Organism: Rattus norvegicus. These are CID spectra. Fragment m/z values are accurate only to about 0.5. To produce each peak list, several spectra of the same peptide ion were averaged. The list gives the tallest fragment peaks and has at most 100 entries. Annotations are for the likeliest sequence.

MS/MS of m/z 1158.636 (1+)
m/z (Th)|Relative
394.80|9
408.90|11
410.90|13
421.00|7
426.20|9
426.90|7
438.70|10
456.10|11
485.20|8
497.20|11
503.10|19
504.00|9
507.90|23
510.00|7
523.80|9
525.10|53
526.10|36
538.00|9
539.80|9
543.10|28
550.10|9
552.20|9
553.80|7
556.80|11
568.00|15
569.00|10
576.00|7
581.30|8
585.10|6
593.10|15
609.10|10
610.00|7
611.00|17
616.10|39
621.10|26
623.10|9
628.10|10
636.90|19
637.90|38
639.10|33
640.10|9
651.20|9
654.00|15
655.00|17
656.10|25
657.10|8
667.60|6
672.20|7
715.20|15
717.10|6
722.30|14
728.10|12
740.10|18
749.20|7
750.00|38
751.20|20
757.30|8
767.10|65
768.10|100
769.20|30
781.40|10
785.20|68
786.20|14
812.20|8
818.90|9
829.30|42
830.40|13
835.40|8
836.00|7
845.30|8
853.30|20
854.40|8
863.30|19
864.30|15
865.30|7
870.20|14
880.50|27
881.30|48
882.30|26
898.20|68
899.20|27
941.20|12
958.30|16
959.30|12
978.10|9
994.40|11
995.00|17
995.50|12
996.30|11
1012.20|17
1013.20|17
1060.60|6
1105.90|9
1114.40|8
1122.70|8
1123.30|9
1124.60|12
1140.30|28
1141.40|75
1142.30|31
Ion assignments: 1141.40 precursor-NH3, 785.20 b7, 898.20 b8, 767.10 b7-H2O, 525.10 b5-H2O, 881.30 b8-NH3, 829.30 y7, 616.10 y5, 543.10 b5, 899.20 b8 M+1, 882.30 b8-NH3 M+1, 656.10 b6, 503.10 y4, 958.30 y8, 715.20 y6, 786.20 b7 M+1, 830.40 y7 M+1, 959.30 y8 M+1, 994.40 b9-H2O, 657.10 b6 M+1
Peptide: SLENVLEINK
Certainty: near certain, 99%
PTMs: none
Elemental formula: C50H87N13O18
Calculated mass: 1157.6292 Da
Bonds covered: 7 of 9
Source protein: Disks large homolog 4 (Dlg4, P31016)
Protein positions: 654-663
Species: Rattus norvegicus